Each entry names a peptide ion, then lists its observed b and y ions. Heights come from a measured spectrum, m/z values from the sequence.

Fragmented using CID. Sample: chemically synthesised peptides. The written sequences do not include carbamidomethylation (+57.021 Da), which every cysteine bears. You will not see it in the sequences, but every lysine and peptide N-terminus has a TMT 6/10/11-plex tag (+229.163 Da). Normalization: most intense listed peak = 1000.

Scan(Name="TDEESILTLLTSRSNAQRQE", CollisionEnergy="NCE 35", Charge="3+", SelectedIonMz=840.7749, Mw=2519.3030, m_z=[276.119, 331.218, 373.183, 432.220, 446.245, 494.750, 538.266, 560.279, 575.287, 588.789, 631.316, 645.331, 701.873, 704.330, 745.359, 752.397, 791.362, 808.939, 832.391, 844.967, 865.481, 888.483, 904.446, 908.997, 945.505, 973.519, 981.023, 988.492, 1017.530, 1038.040, 1045.052, 1075.524, 1095.553, 1118.578, 1123.103, 1176.572, 1187.132, 1231.662, 1289.656, 1344.746, 1402.740, 1445.794], i=[10, 40, 10, 40, 320, 10, 30, 170, 110, 20, 80, 30, 50, 190, 110, 50, 530, 90, 110, 50, 50, 80, 410, 370, 230, 400, 180, 20, 220, 1000, 220, 30, 300, 150, 20, 40, 20, 50, 10, 40, 10, 10], annotation=["y2", "b1", "y6++", "y3", "b2", "y8++", "y9++", "y4", "b3", "y10++", "y5", "y11++", "y12++", "b4", "y6", "y13++", "b5", "y14++", "y7", "b13++", "y15++", "b14++", "b6", "y16++", "b15++", "y17++", "b16++", "y8", "b7", "y18++", "b17++", "y9", "y19++", "b8", "b18++", "y10", "b19++", "b9", "y11", "b10", "y12", "b11"])

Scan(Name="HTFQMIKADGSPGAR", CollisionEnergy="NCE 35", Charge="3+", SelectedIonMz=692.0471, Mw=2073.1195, m_z=[367.229, 372.206, 400.230, 437.726, 468.277, 487.262, 544.284, 600.849, 615.345, 659.311, 666.369, 672.897, 708.415, 730.348, 743.404, 765.929, 794.440, 803.932, 837.956, 854.456, 874.444, 886.482, 914.993, 950.511, 987.528, 1087.606], i=[50, 30, 50, 20, 30, 10, 630, 60, 40, 480, 60, 110, 60, 120, 50, 1000, 50, 70, 70, 290, 40, 10, 70, 200, 30, 30], annotation=["b1", "b4++", "y4", "b5++", "b2", "y5", "y6", "y10++", "b3", "y7", "y11++", "b7++", "b8++", "y8", "b4", "b9++", "b10++", "y13++", "b11++", "y14++", "b5", "b12++", "b13++", "b14++", "b6", "y9"])

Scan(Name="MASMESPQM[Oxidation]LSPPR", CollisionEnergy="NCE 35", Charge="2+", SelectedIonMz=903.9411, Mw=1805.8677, m_z=[272.172, 361.211, 369.224, 432.248, 456.257, 471.247, 519.280, 569.341, 579.285, 644.805, 650.320, 688.321, 716.376, 779.363, 844.435, 866.395, 941.487, 963.448, 1028.519, 1091.506, 1157.562, 1238.542, 1288.602, 1351.626, 1375.634, 1438.658, 1446.672, 1632.763], i=[20, 210, 340, 220, 190, 30, 210, 90, 30, 40, 210, 50, 200, 1000, 100, 560, 190, 50, 590, 130, 200, 100, 180, 220, 390, 370, 230, 70], annotation=["y2", "b1", "y3", "b2", "y4", "y8++", "b3", "y5", "y10++", "y11++", "b4", "y12++", "y6", "b5", "y7", "b6", "y8", "b7", "y9", "b8", "y10", "b9", "y11", "b10", "y12", "b11", "y13", "b13"])

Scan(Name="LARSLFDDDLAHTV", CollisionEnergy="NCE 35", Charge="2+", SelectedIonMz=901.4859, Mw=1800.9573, m_z=[343.254, 356.193, 414.291, 443.201, 516.806, 540.314, 570.393, 573.277, 574.319, 631.833, 655.341, 657.424, 688.375, 723.893, 770.368, 792.423, 842.946, 885.395, 917.577, 1032.463, 1147.631, 1232.579, 1262.658, 1375.742, 1446.779], i=[265, 118, 147, 177, 147, 118, 88, 118, 118, 441, 588, 118, 265, 706, 382, 824, 1000, 59, 88, 706, 529, 29, 529, 177, 794], annotation=["b1", "y3", "b2", "y8++", "b7++", "y5", "b3", "y10++", "b8++", "b9++", "y6", "b4", "b10++", "b11++", "y7", "b12++", "b13++", "y8", "b6", "y9", "b8", "y11", "b9", "b10", "b11"])

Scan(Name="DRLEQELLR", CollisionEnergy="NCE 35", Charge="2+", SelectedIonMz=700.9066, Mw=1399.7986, m_z=[288.203, 345.197, 372.216, 401.287, 436.245, 500.767, 501.298, 528.812, 530.330, 557.309, 613.851, 614.382, 658.388, 743.425, 787.431, 871.484, 900.515, 1000.526, 1056.616, 1113.610, 1226.694], i=[28, 208, 69, 264, 42, 153, 514, 1000, 56, 153, 347, 250, 375, 250, 69, 28, 194, 264, 167, 83, 375], annotation=["y2", "b1", "b4++", "y3", "b5++", "b6++", "b2", "y8++", "y4", "b7++", "b8++", "b3", "y5", "b4", "y6", "b5", "y7", "b6", "y8", "b7", "b8"])

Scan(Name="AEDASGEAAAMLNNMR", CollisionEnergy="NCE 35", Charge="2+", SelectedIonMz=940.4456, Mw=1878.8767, m_z=[301.207, 306.159, 420.202, 430.250, 534.245, 545.277, 589.276, 616.314, 647.329, 703.346, 760.367, 778.370, 849.407, 889.410, 920.444, 960.447, 991.481, 1031.484, 1102.521, 1120.524, 1177.545, 1233.562, 1264.577, 1335.614, 1346.646, 1450.641, 1460.689, 1574.732, 1579.684, 1705.772], i=[70, 20, 20, 160, 50, 1000, 20, 150, 100, 140, 120, 120, 150, 360, 160, 150, 300, 210, 230, 60, 180, 150, 210, 740, 70, 140, 50, 40, 90, 70], annotation=["b1", "y2", "y3", "b2", "y4", "b3", "y11++", "b4", "y5", "b5", "b6", "y6", "y7", "b7", "y8", "b8", "y9", "b9", "b10", "y10", "y11", "b11", "y12", "y13", "b12", "y14", "b13", "b14", "y15", "b15"])

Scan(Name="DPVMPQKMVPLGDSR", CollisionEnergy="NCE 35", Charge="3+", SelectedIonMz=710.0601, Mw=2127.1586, m_z=[262.151, 345.197, 541.318, 616.355, 627.868, 644.336, 672.359, 680.384, 693.388, 728.911, 743.405, 794.431, 847.991, 874.445, 876.501, 892.492, 934.015, 977.531], i=[180, 100, 20, 10, 40, 70, 60, 10, 110, 120, 280, 30, 20, 10, 20, 310, 1000, 30], annotation=["y2", "b1", "b3", "y9++", "b7++", "y6", "b4", "y10++", "b8++", "y11++", "y7", "y12++", "b11++", "y8", "b12++", "y14++", "b13++", "b14++"])

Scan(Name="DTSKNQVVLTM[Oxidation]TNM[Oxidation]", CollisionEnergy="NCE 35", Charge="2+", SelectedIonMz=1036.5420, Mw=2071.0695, m_z=[345.197, 528.179, 616.356, 629.227, 665.890, 722.432, 742.311, 772.956, 846.474, 890.535, 896.998, 940.448, 954.019, 1004.578, 1132.636, 1231.705, 1330.773, 1443.857, 1544.905], i=[10, 10, 20, 10, 50, 60, 20, 50, 30, 10, 40, 10, 110, 1000, 20, 60, 90, 70, 20], annotation=["b1", "y4", "b7++", "y5", "b8++", "b9++", "y6", "b10++", "b11++", "b4", "b12++", "y8", "b13++", "b5", "b6", "b7", "b8", "b9", "b10"])

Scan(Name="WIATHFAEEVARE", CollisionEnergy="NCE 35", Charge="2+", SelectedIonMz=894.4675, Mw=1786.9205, m_z=[304.162, 375.199, 416.250, 474.267, 475.733, 493.276, 528.795, 529.334, 544.262, 593.316, 600.371, 603.310, 630.304, 657.838, 686.846, 701.418, 707.372, 732.352, 742.890, 803.389, 820.941, 838.477, 950.458, 985.546, 1056.583, 1087.517, 1185.625, 1188.564, 1259.601, 1314.668, 1372.686, 1413.736, 1484.774], i=[15, 30, 439, 182, 30, 106, 106, 379, 15, 136, 303, 258, 167, 364, 121, 318, 424, 106, 136, 288, 1000, 288, 364, 182, 121, 439, 197, 364, 667, 167, 545, 76, 45], annotation=["y2", "y3", "b1", "y4", "y8++", "b6++", "b7++", "b2", "y9++", "b8++", "b3", "y5", "y11++", "b9++", "y12++", "b4", "b10++", "y6", "b11++", "y7", "b12++", "b5", "y8", "b6", "b7", "y9", "b8", "y10", "y11", "b9", "y12", "b10", "b11"])

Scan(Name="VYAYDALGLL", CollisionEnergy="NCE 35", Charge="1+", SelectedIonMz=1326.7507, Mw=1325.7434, m_z=[492.302, 563.339, 726.402, 841.429, 912.466, 998.519, 1025.551, 1082.572, 1195.656], i=[167, 250, 188, 1000, 646, 208, 458, 500, 250], annotation=["b2", "b3", "b4", "b5", "b6", "y9", "b7", "b8", "b9"])